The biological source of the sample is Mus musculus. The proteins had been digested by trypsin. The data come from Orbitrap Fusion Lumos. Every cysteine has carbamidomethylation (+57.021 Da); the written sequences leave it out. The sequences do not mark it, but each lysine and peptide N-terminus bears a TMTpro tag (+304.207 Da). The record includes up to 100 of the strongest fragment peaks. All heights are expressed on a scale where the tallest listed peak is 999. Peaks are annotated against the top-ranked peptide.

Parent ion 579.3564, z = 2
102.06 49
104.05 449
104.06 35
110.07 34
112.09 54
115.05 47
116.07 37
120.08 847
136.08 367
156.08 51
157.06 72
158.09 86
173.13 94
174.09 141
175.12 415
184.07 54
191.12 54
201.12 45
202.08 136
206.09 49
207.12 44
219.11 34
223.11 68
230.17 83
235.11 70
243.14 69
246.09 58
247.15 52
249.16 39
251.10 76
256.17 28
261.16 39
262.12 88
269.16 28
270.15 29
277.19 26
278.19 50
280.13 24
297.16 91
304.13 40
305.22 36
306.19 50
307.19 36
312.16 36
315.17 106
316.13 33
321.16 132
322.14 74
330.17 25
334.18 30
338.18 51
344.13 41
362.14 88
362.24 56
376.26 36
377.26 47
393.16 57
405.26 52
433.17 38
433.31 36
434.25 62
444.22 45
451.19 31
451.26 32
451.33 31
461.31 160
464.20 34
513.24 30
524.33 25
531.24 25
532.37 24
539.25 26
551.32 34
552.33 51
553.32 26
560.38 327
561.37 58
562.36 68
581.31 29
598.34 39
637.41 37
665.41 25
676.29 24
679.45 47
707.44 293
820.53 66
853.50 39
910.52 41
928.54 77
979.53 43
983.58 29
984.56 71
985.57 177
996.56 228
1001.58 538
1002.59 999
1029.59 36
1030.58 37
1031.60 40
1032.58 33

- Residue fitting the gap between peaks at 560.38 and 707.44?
  The step is 147.06; phenylalanine (F) has residue mass 147.07 and matches it.

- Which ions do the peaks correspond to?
  - 112.09: immonium R-NH3
- 120.08: immonium F
- 136.08: immonium Y
- 158.09: y1-NH3
- 175.12: y1
- 305.22: tag ion
- 321.16: y2-NH3
- 338.18: y2
- 362.24: b1
- 433.31: a2
- 434.25: y3-NH3
- 461.31: b2
- 532.37: a3
- 560.38: b3
- 581.31: y4-NH3
- 598.34: y4
- 679.45: a4
- 707.44: b4
- 820.53: b5

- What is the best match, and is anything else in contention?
  1. GVVFLYR | 99%